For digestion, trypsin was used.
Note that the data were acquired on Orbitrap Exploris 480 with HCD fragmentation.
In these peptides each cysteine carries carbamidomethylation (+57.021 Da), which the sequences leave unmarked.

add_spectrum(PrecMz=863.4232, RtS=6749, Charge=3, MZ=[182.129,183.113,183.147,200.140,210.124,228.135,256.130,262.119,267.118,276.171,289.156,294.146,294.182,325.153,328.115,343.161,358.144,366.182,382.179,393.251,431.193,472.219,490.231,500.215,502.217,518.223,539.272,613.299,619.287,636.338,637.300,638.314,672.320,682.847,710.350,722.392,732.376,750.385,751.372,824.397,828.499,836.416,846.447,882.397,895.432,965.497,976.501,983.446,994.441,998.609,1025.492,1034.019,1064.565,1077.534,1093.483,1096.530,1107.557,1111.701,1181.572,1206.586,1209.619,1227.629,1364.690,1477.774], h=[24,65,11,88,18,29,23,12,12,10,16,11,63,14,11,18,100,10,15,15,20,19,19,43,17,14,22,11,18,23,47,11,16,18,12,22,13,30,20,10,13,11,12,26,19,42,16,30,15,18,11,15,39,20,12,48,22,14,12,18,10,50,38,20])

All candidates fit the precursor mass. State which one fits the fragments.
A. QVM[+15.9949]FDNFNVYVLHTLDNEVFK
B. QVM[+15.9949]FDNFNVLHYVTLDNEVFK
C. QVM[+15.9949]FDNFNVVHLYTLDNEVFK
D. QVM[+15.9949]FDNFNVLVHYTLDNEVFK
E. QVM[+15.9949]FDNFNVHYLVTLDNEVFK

Answer: B, QVM[+15.9949]FDNFNVLHYVTLDNEVFK.

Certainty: almost certain
Labelled peaks:
y(2)	294.182
y(3)	393.251
y(5)	636.338
y(6)	751.372
y(8)	965.497
y(9)	1064.565
y(10)	1227.629
y(11)	1364.690
y(11)^2+	682.847
y(12)	1477.774
y(16)^2+	976.501
y(17)^2+	1034.019
y(18)^2+	1107.557
b(2)	228.135
y(2)-18	276.171
y(10)-18	1209.619
b(2)-18	210.124
b(3)-17	358.144
b(9)-18	1093.483
b(11)-18^2+	672.320
a(2)	200.140
int(NF)	262.119
int(LDN)	343.161
int(NEVF)	490.231